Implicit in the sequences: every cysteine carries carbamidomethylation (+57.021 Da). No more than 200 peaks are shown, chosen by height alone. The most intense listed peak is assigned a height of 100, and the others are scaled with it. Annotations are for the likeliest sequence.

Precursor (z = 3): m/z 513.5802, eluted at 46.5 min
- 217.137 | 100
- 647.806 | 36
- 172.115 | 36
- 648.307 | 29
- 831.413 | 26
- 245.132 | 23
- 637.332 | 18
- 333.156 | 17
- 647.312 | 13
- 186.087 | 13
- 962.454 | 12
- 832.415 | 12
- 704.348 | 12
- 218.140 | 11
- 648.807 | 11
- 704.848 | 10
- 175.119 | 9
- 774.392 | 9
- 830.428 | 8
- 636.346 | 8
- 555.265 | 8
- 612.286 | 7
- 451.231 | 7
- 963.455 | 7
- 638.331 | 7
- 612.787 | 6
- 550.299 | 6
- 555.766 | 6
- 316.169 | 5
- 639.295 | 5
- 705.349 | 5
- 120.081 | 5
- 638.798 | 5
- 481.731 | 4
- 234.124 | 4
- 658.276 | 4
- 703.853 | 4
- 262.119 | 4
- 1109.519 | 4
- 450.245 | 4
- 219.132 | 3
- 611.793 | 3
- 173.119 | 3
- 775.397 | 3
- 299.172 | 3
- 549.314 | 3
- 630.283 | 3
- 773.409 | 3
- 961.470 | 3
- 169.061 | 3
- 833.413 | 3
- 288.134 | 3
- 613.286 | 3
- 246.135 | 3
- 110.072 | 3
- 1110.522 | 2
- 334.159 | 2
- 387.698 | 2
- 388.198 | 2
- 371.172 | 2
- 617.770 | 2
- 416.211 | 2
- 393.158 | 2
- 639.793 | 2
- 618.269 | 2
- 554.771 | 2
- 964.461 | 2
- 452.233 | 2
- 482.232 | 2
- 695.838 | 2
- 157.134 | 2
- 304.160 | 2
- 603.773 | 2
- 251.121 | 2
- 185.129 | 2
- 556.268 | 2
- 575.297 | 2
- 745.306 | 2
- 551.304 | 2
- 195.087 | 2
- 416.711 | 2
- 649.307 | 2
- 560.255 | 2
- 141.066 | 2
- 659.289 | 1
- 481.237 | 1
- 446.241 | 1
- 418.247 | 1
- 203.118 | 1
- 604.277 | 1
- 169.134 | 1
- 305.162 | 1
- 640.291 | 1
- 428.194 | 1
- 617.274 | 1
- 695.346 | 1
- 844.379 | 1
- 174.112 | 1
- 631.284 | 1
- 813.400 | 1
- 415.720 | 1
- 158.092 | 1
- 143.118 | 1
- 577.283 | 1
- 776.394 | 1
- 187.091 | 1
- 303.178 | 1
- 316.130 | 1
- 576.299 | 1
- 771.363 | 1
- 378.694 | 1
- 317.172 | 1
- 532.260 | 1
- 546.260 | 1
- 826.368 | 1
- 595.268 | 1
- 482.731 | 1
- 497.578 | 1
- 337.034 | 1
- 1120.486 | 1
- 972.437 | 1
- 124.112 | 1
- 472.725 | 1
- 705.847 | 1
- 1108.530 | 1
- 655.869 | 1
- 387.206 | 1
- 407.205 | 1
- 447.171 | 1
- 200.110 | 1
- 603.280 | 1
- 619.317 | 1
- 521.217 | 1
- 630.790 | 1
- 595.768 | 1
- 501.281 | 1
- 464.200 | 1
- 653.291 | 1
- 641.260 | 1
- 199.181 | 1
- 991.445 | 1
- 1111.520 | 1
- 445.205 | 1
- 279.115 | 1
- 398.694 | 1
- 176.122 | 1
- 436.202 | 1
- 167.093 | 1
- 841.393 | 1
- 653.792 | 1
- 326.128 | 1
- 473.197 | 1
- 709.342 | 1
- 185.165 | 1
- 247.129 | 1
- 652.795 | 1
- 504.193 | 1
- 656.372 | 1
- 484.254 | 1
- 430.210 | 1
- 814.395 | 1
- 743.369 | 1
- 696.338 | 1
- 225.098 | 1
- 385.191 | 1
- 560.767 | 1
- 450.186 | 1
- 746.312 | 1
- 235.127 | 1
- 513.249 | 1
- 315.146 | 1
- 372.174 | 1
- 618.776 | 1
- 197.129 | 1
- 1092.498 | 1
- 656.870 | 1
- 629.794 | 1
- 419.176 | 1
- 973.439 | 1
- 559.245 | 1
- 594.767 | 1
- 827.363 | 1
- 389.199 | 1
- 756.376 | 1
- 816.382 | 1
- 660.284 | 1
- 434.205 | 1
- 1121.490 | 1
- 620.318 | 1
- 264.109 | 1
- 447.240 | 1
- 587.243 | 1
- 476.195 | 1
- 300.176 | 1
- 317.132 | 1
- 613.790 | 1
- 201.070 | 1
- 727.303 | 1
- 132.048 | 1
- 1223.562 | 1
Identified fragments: 175.119 y1+; 304.160 y2+; 451.231 y3+; 550.299 y4+; 637.332 y5+; 774.392 y6+; 387.698 y6++; 831.413 y7+; 416.211 y7++; 962.454 y8+; 481.731 y8++; 1109.519 y9+; 555.265 y9++; 1223.562 y10+; 612.286 y10++; 647.806 y11++; 704.348 y12++; 245.132 b2+; 316.169 b3+; 430.210 b4+; 577.283 b5+; 158.092 y1-NH3+; 434.205 y3-NH3+; 619.317 y5-H2O+; 756.376 y6-H2O+; 378.694 y6-H2O++; 813.400 y7-H2O+; 407.205 y7-H2O++; 472.725 y8-H2O++; 1092.498 y9-NH3+; 546.260 y9-H2O++; 603.280 y10-H2O++; 603.773 y10-NH3++; 638.798 y11-H2O++; 639.295 y11-NH3++; 695.346 y12-H2O++; 695.838 y12-NH3++; 560.255 b5-NH3+; 217.137 a2+; 157.134 int LA-CO; 167.093 int GH-CO; 185.129 int LA; 186.087 int AN; 195.087 int GH; 225.098 int HS; 234.124 int NF-CO; 251.121 int FM-CO; 262.119 int NF; 279.115 int FM; 299.172 int LAN; 326.128 int MGH; 333.156 int ANF; 393.158 int NFM; 446.241 int LANF; 464.200 int ANFM; 473.197 int FMGH; 110.072 Imm-H; 120.081 Imm-F; 176.122 y1+ M+1; 187.091 int AN M+1; 218.140 a2+ M+1; 235.127 int NF-CO M+1; 246.135 b2+ M+1; 300.176 int LAN M+1; 317.172 b3+ M+1; 334.159 int ANF M+1; 388.198 y6++ M+1; 416.711 y7++ M+1; 452.233 y3+ M+1; 482.232 y8++ M+1; 482.731 y8++ M+2; 551.304 y4+ M+1; 555.766 y9++ M+1; 556.268 y9++ M+2; 604.277 y10-NH3++ M+1; 612.787 y10++ M+1; 613.286 y10++ M+2; 613.790 y10++ M+3; 620.318 y5-H2O+ M+1; 638.331 y5+ M+1; 639.793 y11-NH3++ M+1; 640.291 y11-NH3++ M+2; 648.307 y11++ M+1; 648.807 y11++ M+2; 649.307 y11++ M+3; 696.338 y12-NH3++ M+1; 704.848 y12++ M+1; 705.349 y12++ M+2; 705.847 y12++ M+3; 775.397 y6+ M+1; 776.394 y6+ M+2; 832.415 y7+ M+1; 833.413 y7+ M+2; 963.455 y8+ M+1; 964.461 y8+ M+2; 1110.522 y9+ M+1; 1111.520 y9+ M+2
Hits: {"MLANFMGHSVFQ[+0.9840]R": "confident, 99%"}
Molecular formula: C68H103N19O18S2; Theoretical neutral mass: 1537.7170 Da; Precursor mass error: +1.2 ppm; Bond coverage: 12 of 12

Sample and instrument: Sample: Homo sapiens. Digestion enzyme: trypsin. The method of fragmentation was HCD.